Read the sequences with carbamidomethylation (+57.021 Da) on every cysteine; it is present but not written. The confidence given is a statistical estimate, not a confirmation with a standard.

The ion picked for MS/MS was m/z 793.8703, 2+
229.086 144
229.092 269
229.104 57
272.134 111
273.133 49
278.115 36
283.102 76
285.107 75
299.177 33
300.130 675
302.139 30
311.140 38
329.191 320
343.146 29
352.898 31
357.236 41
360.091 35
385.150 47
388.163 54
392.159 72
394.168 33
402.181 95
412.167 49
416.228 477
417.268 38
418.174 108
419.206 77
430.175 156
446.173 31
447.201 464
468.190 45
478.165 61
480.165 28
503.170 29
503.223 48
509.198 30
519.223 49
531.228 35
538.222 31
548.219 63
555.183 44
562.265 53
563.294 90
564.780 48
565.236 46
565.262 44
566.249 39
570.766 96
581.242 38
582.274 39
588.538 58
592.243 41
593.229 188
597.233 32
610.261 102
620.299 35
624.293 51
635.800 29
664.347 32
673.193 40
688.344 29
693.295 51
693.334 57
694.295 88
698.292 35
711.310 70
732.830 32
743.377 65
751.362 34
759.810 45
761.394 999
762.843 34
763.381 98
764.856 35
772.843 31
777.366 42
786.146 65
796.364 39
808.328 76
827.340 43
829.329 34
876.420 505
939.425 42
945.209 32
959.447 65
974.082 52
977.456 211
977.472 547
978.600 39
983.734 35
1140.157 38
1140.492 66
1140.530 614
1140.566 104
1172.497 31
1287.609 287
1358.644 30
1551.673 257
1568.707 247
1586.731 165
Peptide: NNAFYTDPTFSPGR 99%
Theoretical neutral mass: 1585.7161 Da
Error: +6.3 ppm
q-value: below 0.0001
Protein match: Heme transporter BhuA (bhuA, Q576D7)
Neutral mass: 1585.726 Da
Annotated peaks:
- 329.19: y3 +PGR
- 416.23: y4 +S
- 563.29: y5 +F
- 664.35: y6 +T
- 761.39: y7 +P
- 876.42: y8 +D
- 977.47: y9 +T
- 1140.53: y10 +Y
- 570.77: y10^2
- 1287.61: y11 +F
- 1358.64: y12 +A
- 229.09: b2 +NN
- 300.13: b3 +A
- 447.20: b4 +F
- 610.26: b5 +Y
- 711.31: b6 +T
- 743.38: y7-H2O
- 959.45: y9-H2O
- 562.27: y10-NH3^2
- 635.80: y11-NH3^2
- 283.10: b3-NH3
- 430.18: b4-NH3
- 592.24: b5-H2O
- 593.23: b5-NH3
- 693.30: b6-H2O
- 694.30: b6-NH3
- 808.33: b7-H2O
- 272.13: a3
- 419.21: a4
- 1586.73: precursor
- 311.14: int. FY

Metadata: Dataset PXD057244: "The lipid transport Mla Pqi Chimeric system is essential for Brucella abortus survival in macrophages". The specimen is from Brucella abortus. Cells lysed with DDM buffer and sonicated; avidin blocking; MpcA-StrepTag affinity purification on MagStrep XT beads; FASP tryptic digestion; LC-MS/MS on a timsTOF Pro. The proteins had been digested by trypsin. Mass spectrometer used: timsTOF Pro.